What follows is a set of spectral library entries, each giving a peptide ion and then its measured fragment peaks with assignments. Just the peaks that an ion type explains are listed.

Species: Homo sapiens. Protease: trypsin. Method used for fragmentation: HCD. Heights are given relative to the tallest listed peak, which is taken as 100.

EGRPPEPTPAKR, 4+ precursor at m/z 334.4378
> [325.165, 100] "b3-H2O"
> [471.308, 81] "y4"
> [422.218, 65] "b4-H2O"
> [199.109, 25] "PT internal"
> [171.114, 24] "PT-CO internal"
> [236.158, 20] "y4 2+"
> [390.725, 17] "y7-H2O 2+"
> [669.410, 16] "y6"
> [572.357, 11] "y5"
> [175.121, 11] "y1"
> [227.104, 9] "PE internal"
> [374.254, 8] "y3"
> [326.204, 5] "y6-H2O 2+"
> [223.808, 5] "y6 3+"
> [286.682, 5] "y5 2+"
> [303.216, 4] "y2"
Chance of being right: 99%

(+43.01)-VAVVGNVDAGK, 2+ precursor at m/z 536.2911
> [214.118, 100] "b2"
> [660.330, 69] "y7"
> [759.398, 69] "y8"
> [143.081, 47] "b1"
> [313.186, 42] "b3"
> [129.102, 27] "y1-H2O"
> [275.171, 22] "y3"
> [489.266, 21] "y5"
> [858.465, 19] "y9"
> [390.198, 19] "y4"
> [929.504, 16] "y10"
> [285.192, 15] "a3"
> [147.113, 15] "y1"
> [171.112, 13] "AV internal"
> [143.118, 11] "AV-CO internal"
> [204.134, 10] "y2"
> [130.086, 9] "y1-NH3"
Chance of being right: 99%

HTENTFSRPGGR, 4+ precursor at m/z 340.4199
> [315.178, 100] "y6 2+"
> [120.081, 73] "F immonium"
> [386.215, 57] "y4"
> [110.072, 51] "H immonium"
> [388.712, 48] "y7 2+"
> [239.114, 33] "b2"
> [525.290, 23] "y5-NH3"
> [289.162, 18] "y3"
> [193.612, 18] "y4 2+"
> [175.119, 18] "y1"
> [232.141, 16] "y2"
> [263.149, 13] "y5-NH3 2+"
> [482.200, 13] "b4"
> [112.087, 13] "R-NH3 immonium"
> [155.082, 13] "PG internal"
> [368.158, 12] "b3"
> [102.055, 10] "E immonium"
> [271.661, 8] "y5 2+"
Chance of being right: 99%

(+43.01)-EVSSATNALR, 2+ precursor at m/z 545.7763
> [819.430, 100] "y8"
> [173.055, 95] "b1"
> [732.399, 49] "y7"
> [918.498, 33] "y9"
> [574.330, 32] "y5"
> [645.367, 32] "y6"
> [145.061, 26] "a1"
> [272.124, 26] "b2"
> [175.119, 20] "y1"
> [801.420, 9] "y8-H2O"
> [473.283, 8] "y4"
> [341.145, 8] "b3-H2O"
> [244.129, 6] "a2"
> [288.203, 6] "y2"
Chance of being right: 99%

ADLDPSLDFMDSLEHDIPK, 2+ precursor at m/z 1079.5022
> [872.414, 100] "y15 2+"
> [244.165, 65] "y2"
> [1446.650, 31] "y12"
> [413.202, 31] "LDPS internal"
> [1331.628, 24] "y11"
> [1743.819, 20] "y15"
> [1184.560, 19] "y10"
> [938.499, 19] "y8"
> [415.184, 18] "b4"
> [1053.526, 17] "y9"
> [357.248, 13] "y3"
> [609.333, 13] "y5"
> [226.154, 12] "y2-H2O"
> [187.070, 11] "b2"
> [1914.835, 11] "b17"
> [300.153, 10] "b3"
> [929.927, 9] "y16 2+"
> [229.117, 9] "DL internal"
> [712.342, 9] "b7"
> [129.102, 8] "y1-H2O"
> [472.276, 5] "y4"
> [1559.722, 5] "y13"
> [974.450, 5] "b9"
> [599.265, 4] "b6"
> [560.270, 4] "PSLDF internal"
> [1071.000, 4] "precursor-NH3 2+"
> [1646.766, 3] "y14"
Chance of being right: 99%